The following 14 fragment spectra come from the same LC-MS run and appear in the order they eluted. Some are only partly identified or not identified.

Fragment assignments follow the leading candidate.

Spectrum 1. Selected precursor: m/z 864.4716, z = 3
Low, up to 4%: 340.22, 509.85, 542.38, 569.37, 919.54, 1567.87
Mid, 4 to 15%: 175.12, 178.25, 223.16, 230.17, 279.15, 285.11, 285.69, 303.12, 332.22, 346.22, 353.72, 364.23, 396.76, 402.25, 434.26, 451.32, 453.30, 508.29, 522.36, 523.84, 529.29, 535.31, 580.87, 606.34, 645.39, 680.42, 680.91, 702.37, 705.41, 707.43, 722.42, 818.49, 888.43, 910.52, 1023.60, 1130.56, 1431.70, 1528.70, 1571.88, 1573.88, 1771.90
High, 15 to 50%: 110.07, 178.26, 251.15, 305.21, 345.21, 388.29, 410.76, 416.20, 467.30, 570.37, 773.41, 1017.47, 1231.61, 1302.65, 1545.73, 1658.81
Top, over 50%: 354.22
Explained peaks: 354.22 -> b3²⁺ | 570.37 -> b2 | 345.21 -> b3-H2O²⁺ | 410.76 -> b4²⁺ | 773.41 -> y7 | 467.30 -> b5²⁺ | 110.07 -> imm(H) | 305.21 -> cleaved tag | 1545.73 -> y14 | 1302.65 -> y12 | 1231.61 -> y11 | 251.15 -> int. HL | 1658.81 -> y15 | 1017.47 -> y9 | 888.43 -> y8 | 1130.56 -> y10 | 523.84 -> b6²⁺ | 645.39 -> b8²⁺ | 1771.90 -> y16 | 580.87 -> b7²⁺ | 364.23 -> int. HLI | 223.16 -> int. HL-CO | 175.12 -> y1 | 1431.70 -> y13 | 722.42 -> b10-H2O²⁺ | 702.37 -> y6 | 707.43 -> b3 | 508.29 -> y4 | 680.91 -> b9²⁺ | 402.25 -> b4-NH3²⁺ | 1528.70 -> y14-NH3 | 285.69 -> b2²⁺ | 542.38 -> a2
Sequences that fit:
#1 [TMTpro]-KHHLIINEATLEDAGHYAVR [90%]
#2 K[TMTpro]HHLIINEATLEDAGHYAVR [5%]
Too few site-determining ions to place the modification firmly.
PTMs: a TMTpro tag on the N-terminus
Chemical formula: C109[13C]7H184N32[15N]2O33
Bond coverage: 15 of 19
From protein: Myosin-binding protein C, cardiac-type (Mybpc3, O70468)
Position in protein: 505-524
Taxon: Mus musculus
Precursor neutral mass: 2590.393 Da

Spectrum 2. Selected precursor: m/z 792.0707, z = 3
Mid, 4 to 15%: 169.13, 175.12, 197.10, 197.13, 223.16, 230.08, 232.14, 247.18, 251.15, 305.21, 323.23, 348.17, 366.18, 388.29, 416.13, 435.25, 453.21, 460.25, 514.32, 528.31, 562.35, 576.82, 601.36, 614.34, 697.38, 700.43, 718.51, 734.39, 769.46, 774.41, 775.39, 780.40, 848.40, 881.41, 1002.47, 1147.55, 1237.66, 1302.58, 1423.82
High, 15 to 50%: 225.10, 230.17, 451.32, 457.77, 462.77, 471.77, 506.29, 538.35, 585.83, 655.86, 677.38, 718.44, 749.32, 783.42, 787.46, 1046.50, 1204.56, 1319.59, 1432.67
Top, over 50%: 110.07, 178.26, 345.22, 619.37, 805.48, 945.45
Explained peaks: none made
Sequences that fit: no peptide assigned
Precursor neutral mass: 2373.190 Da

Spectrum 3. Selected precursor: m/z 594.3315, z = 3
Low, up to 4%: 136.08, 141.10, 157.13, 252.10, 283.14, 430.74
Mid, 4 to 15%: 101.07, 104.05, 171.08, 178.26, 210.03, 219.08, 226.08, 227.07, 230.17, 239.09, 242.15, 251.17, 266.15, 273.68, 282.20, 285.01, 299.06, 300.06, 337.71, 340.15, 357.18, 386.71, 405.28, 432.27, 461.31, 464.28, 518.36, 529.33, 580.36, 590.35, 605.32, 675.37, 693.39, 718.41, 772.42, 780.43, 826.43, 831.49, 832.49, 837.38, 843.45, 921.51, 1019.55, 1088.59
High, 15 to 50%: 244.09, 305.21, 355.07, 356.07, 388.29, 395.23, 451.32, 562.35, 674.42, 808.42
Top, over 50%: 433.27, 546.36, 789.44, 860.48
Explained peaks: 433.27 -> b1 | 546.36 -> b2 | 789.44 -> b4 | 860.48 -> b5 | 451.32 -> y1 | 808.42 -> y4 | 305.21 -> cleaved tag | 562.35 -> y2 | 244.09 -> int. QD | 674.42 -> b3 | 357.18 -> int. IQD | 921.51 -> y5 | 693.39 -> y3 | 518.36 -> a2 | 529.33 -> b2-NH3 | 101.07 -> imm(Q) | 1088.59 -> b7 | 832.49 -> a5 | 405.28 -> a1 | 772.42 -> b4-NH3 | 843.45 -> b5-NH3 | 104.05 -> imm(M) | 242.15 -> int. IQ
Sequences that fit:
#1 [TMTpro]-QIQDAIDME[Dehydrated]K[TMTpro] [70%]
#2 [TMTpro]-QIQDAID[Dehydrated]MEK[TMTpro] [5%]
#3 something else [25%]
Too few site-determining ions to place the modification firmly.
Precursor neutral mass: 1779.973 Da

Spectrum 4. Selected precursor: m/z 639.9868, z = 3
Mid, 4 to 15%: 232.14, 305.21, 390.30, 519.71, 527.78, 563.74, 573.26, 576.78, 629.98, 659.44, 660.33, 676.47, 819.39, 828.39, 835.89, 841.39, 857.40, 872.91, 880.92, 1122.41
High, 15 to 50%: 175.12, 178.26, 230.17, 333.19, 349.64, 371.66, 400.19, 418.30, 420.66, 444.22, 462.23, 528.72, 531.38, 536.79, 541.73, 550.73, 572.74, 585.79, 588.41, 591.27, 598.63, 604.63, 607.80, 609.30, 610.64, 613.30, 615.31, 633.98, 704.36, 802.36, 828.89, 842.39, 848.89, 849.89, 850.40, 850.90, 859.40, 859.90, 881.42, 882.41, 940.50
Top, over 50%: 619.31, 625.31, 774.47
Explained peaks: 774.47 -> b5 | 704.36 -> y6 | 418.30 -> b1 | 175.12 -> y1 | 444.22 -> y4-H2O | 633.98 -> precursor-H2O³⁺ | 333.19 -> y3 | 462.23 -> y4 | 591.27 -> y5 | 420.66 -> y7-NH3²⁺ | 572.74 -> y10²⁺ | 531.38 -> b2 | 588.41 -> b3 | 390.30 -> a1 | 659.44 -> b4 | 563.74 -> y10-H2O²⁺ | 305.21 -> cleaved tag | 232.14 -> y2 | 573.26 -> y5-H2O
Sequences that fit:
#1 [TMTpro]-ILGADTSVDLEETGR plus a calcium ion in place of two protons (+37.947 Da), site not determined [90%]
From protein: ATP synthase F(1) complex subunit alpha, mitochondrial (Atp5f1a, Q03265)
Position in protein: 59-73
Taxon: Mus musculus
Precursor neutral mass: 1916.939 Da

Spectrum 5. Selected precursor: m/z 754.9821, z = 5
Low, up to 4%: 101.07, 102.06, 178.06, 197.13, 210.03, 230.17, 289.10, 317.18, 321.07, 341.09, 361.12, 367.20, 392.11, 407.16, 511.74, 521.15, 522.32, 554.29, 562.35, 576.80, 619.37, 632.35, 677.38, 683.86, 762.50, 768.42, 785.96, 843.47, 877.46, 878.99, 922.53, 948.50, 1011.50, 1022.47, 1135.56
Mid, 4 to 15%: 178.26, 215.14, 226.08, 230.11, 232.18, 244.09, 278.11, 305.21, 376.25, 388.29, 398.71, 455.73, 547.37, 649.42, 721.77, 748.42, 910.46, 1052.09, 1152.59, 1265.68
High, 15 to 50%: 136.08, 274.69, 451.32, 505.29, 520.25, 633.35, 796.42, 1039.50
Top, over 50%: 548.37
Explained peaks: 548.37 -> y2 | 633.35 -> b3 | 1039.50 -> b6 | 796.42 -> b4 | 274.69 -> y2²⁺ | 451.32 -> y1 | 136.08 -> imm(Y) | 505.29 -> b2 | 244.09 -> int. NE | 1152.59 -> b7 | 910.46 -> b5 | 376.25 -> b1 | 649.42 -> y3 | 305.21 -> cleaved tag | 278.11 -> int. YN | 748.42 -> int. EADK[TMTpro] | 230.11 -> int. TQ | 226.08 -> int. NE-H2O | 215.14 -> int. LT | 1265.68 -> b8 | 562.35 -> int. K[TMTpro]E | 1135.56 -> b7-NH3 | 619.37 -> int. ADK[TMTpro] | 321.07 -> int. C[Carbamidomethyl]C[Carbamidomethyl] | 768.42 -> a4 | 392.11 -> int. C[Carbamidomethyl]C[Carbamidomethyl]A | 785.96 -> y8²⁺ | 677.38 -> int. DK[TMTpro]E | 1011.50 -> a6 | 878.99 -> y10²⁺ | 762.50 -> y4 | 843.47 -> y9²⁺ | 521.15 -> int. C[Carbamidomethyl]C[Carbamidomethyl]AE | 922.53 -> y5 | 102.06 -> imm(E) | 289.10 -> int. QC[Carbamidomethyl] | 407.16 -> int. YNE | 101.07 -> imm(Q) | 1022.47 -> b6-NH3 | 197.13 -> int. LT-H2O | 361.12 -> int. C[Carbamidomethyl]AE
Sequences that fit:
#1 [TMTpro]-AEQYNEILTQC[Carbamidomethyl]C[Carbamidomethyl]AEADK[TMTpro]ESC[Carbamidomethyl]LTPK[TMTpro] [99%]
PTMs: a TMTpro tag on the N-terminus, carbamidomethylation on C11, carbamidomethylation on C12, a TMTpro tag on K17, carbamidomethylation on C20 and a TMTpro tag on K24
Chemical formula: C141[13C]21H263N35[15N]6O54S3
Bond coverage: 16 of 23
From protein: Albumin (Alb, P07724)
Position in protein: 182-205
Taxon: Mus musculus
Precursor neutral mass: 3769.874 Da

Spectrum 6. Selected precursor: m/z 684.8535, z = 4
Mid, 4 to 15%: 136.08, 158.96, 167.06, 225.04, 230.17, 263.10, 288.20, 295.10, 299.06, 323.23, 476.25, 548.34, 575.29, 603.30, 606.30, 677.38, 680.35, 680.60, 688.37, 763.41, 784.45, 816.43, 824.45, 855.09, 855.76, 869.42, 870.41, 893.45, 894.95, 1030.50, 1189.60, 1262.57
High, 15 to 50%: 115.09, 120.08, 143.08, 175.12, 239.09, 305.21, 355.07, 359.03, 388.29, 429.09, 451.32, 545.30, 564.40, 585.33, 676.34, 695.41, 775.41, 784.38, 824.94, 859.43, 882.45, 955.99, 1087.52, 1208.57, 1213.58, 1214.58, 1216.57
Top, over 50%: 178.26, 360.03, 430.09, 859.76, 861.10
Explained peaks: none made
Sequences that fit: unknown
Precursor neutral mass: 2735.385 Da

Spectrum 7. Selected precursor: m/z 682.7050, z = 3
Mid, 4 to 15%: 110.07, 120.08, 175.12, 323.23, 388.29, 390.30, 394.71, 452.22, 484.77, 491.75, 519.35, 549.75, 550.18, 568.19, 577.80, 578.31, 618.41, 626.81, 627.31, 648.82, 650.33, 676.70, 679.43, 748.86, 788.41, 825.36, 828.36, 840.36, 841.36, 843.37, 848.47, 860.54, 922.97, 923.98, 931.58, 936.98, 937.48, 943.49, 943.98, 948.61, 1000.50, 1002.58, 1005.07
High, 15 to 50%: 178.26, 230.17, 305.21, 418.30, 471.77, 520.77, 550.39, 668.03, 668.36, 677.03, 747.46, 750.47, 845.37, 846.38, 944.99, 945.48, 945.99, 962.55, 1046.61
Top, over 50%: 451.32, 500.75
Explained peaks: 500.75 -> y6²⁺ | 451.32 -> y1 | 1046.61 -> b7 | 677.03 -> precursor-NH3³⁺ | 750.47 -> y4 | 747.46 -> b4 | 418.30 -> b1 | 305.21 -> cleaved tag | 550.39 -> y2 | 491.75 -> y6-H2O²⁺ | 618.41 -> b3 | 1000.50 -> y6 | 519.35 -> b2 | 860.54 -> b5 | 549.75 -> y7-NH3²⁺ | 676.70 -> precursor-H2O³⁺ | 650.33 -> y9²⁺ | 931.58 -> b6 | 390.30 -> a1 | 679.43 -> y3 | 550.18 -> int. PD[Cation:Ca]AEV | 452.22 -> y5²⁺
Sequences that fit:
#1 [TMTpro]-LTVELADPDAEVK[TMTpro], carrying a calcium ion in place of two protons (+37.947 Da) at an undetermined site [90%]
From protein: Myosin-binding protein C, cardiac-type (Mybpc3, O70468)
Position in protein: 379-391
Taxon: Mus musculus
Precursor neutral mass: 2045.093 Da

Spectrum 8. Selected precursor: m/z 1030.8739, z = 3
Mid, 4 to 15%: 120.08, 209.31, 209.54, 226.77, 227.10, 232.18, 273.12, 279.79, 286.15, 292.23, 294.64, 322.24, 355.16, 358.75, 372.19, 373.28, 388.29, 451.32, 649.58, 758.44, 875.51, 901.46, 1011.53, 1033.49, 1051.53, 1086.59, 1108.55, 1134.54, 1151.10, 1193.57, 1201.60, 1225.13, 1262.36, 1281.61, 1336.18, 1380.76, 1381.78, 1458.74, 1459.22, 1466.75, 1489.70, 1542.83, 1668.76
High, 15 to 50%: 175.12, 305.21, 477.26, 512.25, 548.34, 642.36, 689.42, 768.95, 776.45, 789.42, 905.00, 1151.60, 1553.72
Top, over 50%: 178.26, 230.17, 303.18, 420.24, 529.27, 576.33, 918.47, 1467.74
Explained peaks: 529.27 -> y4 | 918.47 -> y7 | 303.18 -> y2 | 576.33 -> b3 | 420.24 -> b1 | 512.25 -> y4-NH3 | 689.42 -> b4 | 1553.72 -> y13 | 175.12 -> y1 | 789.42 -> y6 | 548.34 -> a3 | 768.95 -> b9²⁺ | 776.45 -> b5 | 477.26 -> b2 | 305.21 -> cleaved tag | 905.00 -> b12²⁺ | 642.36 -> y5 | 1151.60 -> b16²⁺ isotope | 1281.61 -> y10 | 286.15 -> y2-NH3 | 1134.54 -> y9 | 1086.59 -> b15²⁺ | 1033.49 -> y8 | 758.44 -> b5-H2O | 875.51 -> b6 | 355.16 -> int. PEQ | 1668.76 -> y14 | 227.10 -> int. PE | 1151.10 -> b16²⁺ | 120.08 -> imm(F) | 273.12 -> int. SGQ
Sequences that fit:
#1 [TMTpro]-DGVISVNK[TMTpro]DSGQFTDEFLPEQR at M+1 [90%]
PTMs: a TMTpro tag on the N-terminus and a TMTpro tag on K8
Chemical formula: C123[13C]14H215N31[15N]4O45
Bond coverage: 17 of 21
Precursor neutral mass: 3089.600 Da (M+1 peak)

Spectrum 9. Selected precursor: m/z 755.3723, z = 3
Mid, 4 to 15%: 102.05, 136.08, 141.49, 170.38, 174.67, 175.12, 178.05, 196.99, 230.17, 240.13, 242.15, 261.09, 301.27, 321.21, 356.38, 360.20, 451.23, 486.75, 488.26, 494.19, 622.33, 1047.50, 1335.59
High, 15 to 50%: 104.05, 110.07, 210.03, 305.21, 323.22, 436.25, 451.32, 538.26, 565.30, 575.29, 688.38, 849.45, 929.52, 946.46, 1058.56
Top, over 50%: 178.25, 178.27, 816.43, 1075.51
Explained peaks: 1075.51 -> b7 | 816.43 -> y7 | 575.29 -> y5 | 436.25 -> b1 | 565.30 -> b2 | 929.52 -> y8 | 688.38 -> y6 | 946.46 -> b6 | 1058.56 -> y9 | 305.21 -> cleaved tag | 104.05 -> imm(M) | 175.12 -> y1 | 242.15 -> int. IQ | 622.33 -> b3 | 488.26 -> y4 | 261.09 -> int. EM | 1335.59 -> b9 | 102.05 -> imm(E) | 360.20 -> y3
Sequences that fit:
#1 [TMTpro]-MEGD[Dehydrated]LNEMEIQLSQANR [85%]
#2 something else [15%]
PTMs: a TMTpro tag on the N-terminus and dehydration on D4
Chemical formula: C87[13C]7H155N25[15N]2O33S2
Bond coverage: 13 of 16
Precursor neutral mass: 2263.095 Da

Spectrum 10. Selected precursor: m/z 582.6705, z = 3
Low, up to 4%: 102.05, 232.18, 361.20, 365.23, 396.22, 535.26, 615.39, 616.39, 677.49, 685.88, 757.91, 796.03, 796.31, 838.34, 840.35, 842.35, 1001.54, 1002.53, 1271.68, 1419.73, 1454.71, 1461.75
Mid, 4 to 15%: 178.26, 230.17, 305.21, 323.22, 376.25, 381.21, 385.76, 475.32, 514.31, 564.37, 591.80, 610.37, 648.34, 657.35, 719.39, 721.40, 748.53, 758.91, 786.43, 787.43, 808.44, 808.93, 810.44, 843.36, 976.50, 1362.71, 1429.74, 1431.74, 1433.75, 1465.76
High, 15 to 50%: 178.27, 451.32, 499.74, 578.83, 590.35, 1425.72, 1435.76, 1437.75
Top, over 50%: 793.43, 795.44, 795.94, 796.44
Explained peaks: 578.83 -> y8²⁺ | 590.35 -> b3 | 451.32 -> y1 | 514.31 -> y7²⁺ | 719.39 -> b4 | 748.53 -> y4 | 376.25 -> b1 | 305.21 -> cleaved tag | 475.32 -> b2 | 1271.68 -> y9 | 102.05 -> imm(E) | 685.88 -> y10²⁺ | 677.49 -> y3
Sequences that fit:
#1 [TMTpro]-AVDEAADALLK[TMTpro] with a sodium ion in place of a proton (+21.982 Da); the site is not settled [90%]
From protein: MICOS complex subunit Mic60 (Immt, Q8CAQ8)
Position in protein: 286-296
Taxon: Mus musculus
Precursor neutral mass: 1744.990 Da

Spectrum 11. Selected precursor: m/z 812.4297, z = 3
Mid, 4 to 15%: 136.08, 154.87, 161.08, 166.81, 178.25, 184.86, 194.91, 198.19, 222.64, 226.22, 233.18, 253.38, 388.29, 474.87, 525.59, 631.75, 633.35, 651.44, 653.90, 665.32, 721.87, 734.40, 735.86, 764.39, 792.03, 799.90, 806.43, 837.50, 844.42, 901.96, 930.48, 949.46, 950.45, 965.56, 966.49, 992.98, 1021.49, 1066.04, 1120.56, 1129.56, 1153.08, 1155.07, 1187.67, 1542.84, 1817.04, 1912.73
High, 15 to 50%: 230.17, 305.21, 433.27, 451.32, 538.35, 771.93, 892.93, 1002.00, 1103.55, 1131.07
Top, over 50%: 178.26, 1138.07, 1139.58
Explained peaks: none made
Sequences that fit: unassigned
Precursor neutral mass: 2434.267 Da

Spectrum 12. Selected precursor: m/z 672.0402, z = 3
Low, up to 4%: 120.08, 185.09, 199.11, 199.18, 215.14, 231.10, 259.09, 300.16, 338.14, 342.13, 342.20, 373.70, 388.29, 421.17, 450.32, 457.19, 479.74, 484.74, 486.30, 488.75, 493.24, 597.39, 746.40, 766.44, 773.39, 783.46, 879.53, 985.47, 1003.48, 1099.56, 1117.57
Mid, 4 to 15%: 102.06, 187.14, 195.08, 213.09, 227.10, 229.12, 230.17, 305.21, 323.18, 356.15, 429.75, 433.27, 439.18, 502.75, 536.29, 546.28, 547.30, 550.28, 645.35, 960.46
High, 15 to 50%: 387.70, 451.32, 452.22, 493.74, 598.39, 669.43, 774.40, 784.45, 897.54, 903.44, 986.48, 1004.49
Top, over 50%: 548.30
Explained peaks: 548.30 -> b3 | 451.32 -> y1 | 598.39 -> y2 | 774.40 -> b5 | 986.48 -> b7-H2O | 784.45 -> y4 | 669.43 -> y3 | 897.54 -> y5 | 1004.49 -> b7 | 903.44 -> b6 | 356.15 -> int. PEE | 213.09 -> int. DP | 227.10 -> int. PE | 645.35 -> b4 | 102.06 -> imm(E) | 433.27 -> b2 | 187.14 -> int. TI-CO | 229.12 -> int. LN[Deamidated] | 305.21 -> cleaved tag | 215.14 -> int. TI | 342.20 -> int. ILN[Deamidated] | 1117.57 -> b8 | 746.40 -> a5 | 300.16 -> int. LN[Deamidated]A | 342.13 -> int. DPE | 120.08 -> imm(F) | 199.11 -> int. PE-CO | 1099.56 -> b8-H2O | 766.44 -> y4-H2O | 457.19 -> int. PEET | 185.09 -> int. DP-CO | 231.10 -> int. ET | 338.14 -> int. PEE-H2O | 259.09 -> int. EE
Sequences that fit:
#1 [TMTpro]-GADPEETILN[Deamidated]AFK[TMTpro] [99%]
PTMs: a TMTpro tag on the N-terminus, deamidation on N10 and a TMTpro tag on K13
Chemical formula: C78[13C]14H146N16[15N]4O29
Bond coverage: 11 of 12
From protein: Myosin regulatory light chain 2, ventricular/cardiac muscle isoform (Myl2, P51667)
Position in protein: 92-104
Taxon: Mus musculus
Precursor neutral mass: 2013.099 Da

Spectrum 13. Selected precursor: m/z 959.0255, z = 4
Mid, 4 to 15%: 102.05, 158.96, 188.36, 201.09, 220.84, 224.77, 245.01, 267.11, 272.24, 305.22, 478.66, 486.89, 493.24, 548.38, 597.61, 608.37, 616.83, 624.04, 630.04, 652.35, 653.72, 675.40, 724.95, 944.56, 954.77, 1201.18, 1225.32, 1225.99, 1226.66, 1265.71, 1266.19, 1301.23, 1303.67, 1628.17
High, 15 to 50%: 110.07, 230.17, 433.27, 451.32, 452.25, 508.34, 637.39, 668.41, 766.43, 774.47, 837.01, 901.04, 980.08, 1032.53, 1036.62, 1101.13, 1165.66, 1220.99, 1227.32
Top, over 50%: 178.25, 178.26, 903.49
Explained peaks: 903.49 -> y5 | 766.43 -> y4 | 508.34 -> y2 | 637.39 -> y3 | 980.08 -> b12²⁺ | 452.25 -> y5²⁺ | 901.04 -> b10²⁺ | 668.41 -> b6²⁺ | 1032.53 -> y6 | 1101.13 -> b14²⁺ | 110.07 -> imm(H) | 433.27 -> b1 | 837.01 -> b9²⁺ | 1036.62 -> b13²⁺ | 1165.66 -> b15²⁺ | 451.32 -> y1 | 774.47 -> b4 | 724.95 -> b7²⁺ | 305.22 -> cleaved tag | 675.40 -> b3 | 1201.18 -> b16²⁺ | 954.77 -> precursor-NH3⁴⁺ | 267.11 -> int. EH | 1265.71 -> b17²⁺ | 1301.23 -> b18²⁺ | 944.56 -> b11²⁺ | 201.09 -> int. EA | 652.35 -> y9²⁺ | 616.83 -> y8²⁺ | 102.05 -> imm(E)
Sequences that fit:
#1 [TMTpro]-QLEVEK[TMTpro]LE[Dehydrated]LQSALEEAEASLEHEEGK[TMTpro] [85%]
#2 something else [15%]
PTMs: a TMTpro tag on the N-terminus, a TMTpro tag on K6, dehydration on E8 and a TMTpro tag on K26
Chemical formula: C149[13C]21H277N35[15N]6O57
Bond coverage: 21 of 25
From protein: Myosin-6 (Myh6, Q02566)
Position in protein: 1534-1559
Taxon: Mus musculus
Precursor neutral mass: 3832.073 Da

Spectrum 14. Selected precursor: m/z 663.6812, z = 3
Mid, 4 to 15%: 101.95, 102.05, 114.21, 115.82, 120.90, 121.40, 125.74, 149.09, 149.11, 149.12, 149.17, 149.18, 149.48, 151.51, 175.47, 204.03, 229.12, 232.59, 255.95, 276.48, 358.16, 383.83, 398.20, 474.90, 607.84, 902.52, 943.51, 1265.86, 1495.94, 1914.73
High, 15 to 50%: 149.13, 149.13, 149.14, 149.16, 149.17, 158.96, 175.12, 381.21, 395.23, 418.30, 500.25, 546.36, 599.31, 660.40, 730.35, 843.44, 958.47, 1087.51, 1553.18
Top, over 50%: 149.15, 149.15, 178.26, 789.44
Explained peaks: 789.44 -> b4 | 1087.51 -> y9 | 599.31 -> y5 | 730.35 -> y6 | 418.30 -> b1 | 660.40 -> b3 | 843.44 -> y7 | 546.36 -> b2 | 958.47 -> y8 | 500.25 -> y4 | 175.12 -> y1 | 102.05 -> imm(E) | 358.16 -> int. IED
Sequences that fit:
#1 [TMTpro]-LQNEIEDLMVD[Dehydrated]VER [60%]
#2 [TMTpro]-LQNEIEDLMVDVE[Dehydrated]R [30%]
Too few site-determining ions to place the modification firmly.
Precursor neutral mass: 1988.022 Da

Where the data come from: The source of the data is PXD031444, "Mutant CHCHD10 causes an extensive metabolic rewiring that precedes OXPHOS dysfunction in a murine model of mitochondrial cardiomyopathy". The sample derives from Mus musculus. Conditions of this sample: material: heart. Enzyme used for proteolysis: trypsin. Mass spectrometer Orbitrap Fusion Lumos, fragmentation HCD.